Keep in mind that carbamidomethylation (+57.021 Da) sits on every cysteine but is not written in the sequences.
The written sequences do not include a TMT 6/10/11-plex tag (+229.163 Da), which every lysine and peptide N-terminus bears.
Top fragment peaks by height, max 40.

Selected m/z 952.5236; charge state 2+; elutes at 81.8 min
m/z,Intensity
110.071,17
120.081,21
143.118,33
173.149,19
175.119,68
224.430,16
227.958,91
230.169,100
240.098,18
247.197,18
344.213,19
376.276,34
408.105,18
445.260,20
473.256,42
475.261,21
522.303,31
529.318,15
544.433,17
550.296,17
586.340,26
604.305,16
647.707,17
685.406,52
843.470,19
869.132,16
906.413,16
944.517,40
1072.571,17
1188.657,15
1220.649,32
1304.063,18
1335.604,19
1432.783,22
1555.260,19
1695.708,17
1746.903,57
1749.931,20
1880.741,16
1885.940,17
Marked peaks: y1 175.119 | y4 475.261 | y5 604.305 | y8 944.517 | y9 1072.571 | b1 344.213 | b2 473.256 | b3 586.340 | b4 685.406 | a2 445.260 | immonium F 120.081 | whole tag 230.169
Peptide call: NELVFQQVLEQTAR
Confidence: 99%
Modifications: only the fixed ones | Theoretical neutral mass: 1903.0366 Da | Precursor error: -2.1 ppm | Matched intensity: 40% | Backbone bonds with an ion: 9 of 13 | Source protein: U3 small nucleolar ribonucleoprotein protein MPP10 (Dmel\CG13097, Q9VLK1) | Position in protein: 85-98 | Organism: Drosophila melanogaster | Measured neutral mass: 1903.033 Da | Residues whose order the peaks leave open: Q7-L9, Q11-A13

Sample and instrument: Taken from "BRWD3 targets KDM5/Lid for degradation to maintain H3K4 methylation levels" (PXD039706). Derived from Drosophila melanogaster. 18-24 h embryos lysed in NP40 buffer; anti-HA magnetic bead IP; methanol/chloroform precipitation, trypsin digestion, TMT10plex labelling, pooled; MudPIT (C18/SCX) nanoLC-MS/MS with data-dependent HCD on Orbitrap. Conditions of this sample: material: embryos; time: 18-24 h after egg laying; extract: anti-HA immunoprecipitation; mixed conditions: BRWD3-HA IP and Oregon-R control IP, 3 replicates each. Enzyme: trypsin. Run on Orbitrap Fusion, fragmented with HCD.